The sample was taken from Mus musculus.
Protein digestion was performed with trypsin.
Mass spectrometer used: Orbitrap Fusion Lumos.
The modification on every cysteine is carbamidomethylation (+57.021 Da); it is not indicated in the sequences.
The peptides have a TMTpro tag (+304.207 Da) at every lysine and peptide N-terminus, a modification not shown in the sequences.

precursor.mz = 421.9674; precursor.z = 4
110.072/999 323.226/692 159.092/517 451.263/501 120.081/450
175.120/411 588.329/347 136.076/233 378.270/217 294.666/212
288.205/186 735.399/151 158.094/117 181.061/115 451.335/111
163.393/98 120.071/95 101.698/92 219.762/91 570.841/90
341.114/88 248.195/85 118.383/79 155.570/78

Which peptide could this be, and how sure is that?
QDDWTFHYLR
Assignment confidence: very strong, 99%

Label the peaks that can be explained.
110.072 Imm-H, 120.081 Imm-F, 136.076 Imm-Y, 158.094 y1-17, 159.092 Imm-W, 175.120 y1, 288.205 y2, 294.666 y4^2, 588.329 y4, 735.399 y5

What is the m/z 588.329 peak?
The annotation at m/z 588.329 is y4, which stands for the last 4 residues (HYLR), charge 1+.

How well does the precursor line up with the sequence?
By calculation the m/z is 421.9655, which means an error of +4.4 ppm.